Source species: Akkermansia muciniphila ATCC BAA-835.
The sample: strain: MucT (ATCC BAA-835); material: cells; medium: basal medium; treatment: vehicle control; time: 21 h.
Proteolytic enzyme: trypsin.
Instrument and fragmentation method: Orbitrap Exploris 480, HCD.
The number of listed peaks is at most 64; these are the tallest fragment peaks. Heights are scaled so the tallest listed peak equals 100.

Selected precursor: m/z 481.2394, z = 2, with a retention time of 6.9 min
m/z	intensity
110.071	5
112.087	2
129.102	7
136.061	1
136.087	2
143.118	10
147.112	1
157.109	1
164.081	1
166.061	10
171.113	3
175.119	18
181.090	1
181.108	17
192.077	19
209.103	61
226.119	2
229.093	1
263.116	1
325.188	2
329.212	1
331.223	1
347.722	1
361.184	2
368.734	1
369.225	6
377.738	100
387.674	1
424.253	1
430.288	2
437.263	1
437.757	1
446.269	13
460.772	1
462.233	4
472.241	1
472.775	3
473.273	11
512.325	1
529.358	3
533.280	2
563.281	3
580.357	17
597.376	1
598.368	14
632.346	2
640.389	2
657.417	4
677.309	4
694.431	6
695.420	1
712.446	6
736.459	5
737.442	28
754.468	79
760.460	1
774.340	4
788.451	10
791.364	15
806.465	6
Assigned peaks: 112.087: imm(R-NH3), 143.118: a2, 157.109: y1-H2O, 171.113: b2, 175.119: y1, 361.184: y3, 387.674: y7-NH3(2+), 462.233: y4, 563.281: y5, 774.340: y7-NH3, 791.364: y7
Candidate: AVNNTTGER, 90%
Elemental formula: C37H64N14O16 | Monoisotopic mass: 960.4625 Da | Precursor mass error: +1.8 ppm | Share of listed intensity explained: 12% | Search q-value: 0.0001 | Protein: 17 kDa surface antigen (Amuc_1310, B2URP9) | Position in protein: 104-112 | Protein's organism: Akkermansia muciniphila | Measured neutral mass: 960.464 Da | Residues whose order the peaks leave open: A1-V2, G7-E8
Likely co-fragmented peptide: AHPQVVRR/2 at m/z 481.79, with 209.103: b2, 331.223: y2, 430.288: y3, 529.358: y4, 533.280: b5, 657.417: y5, 754.468: y6, 788.451: b7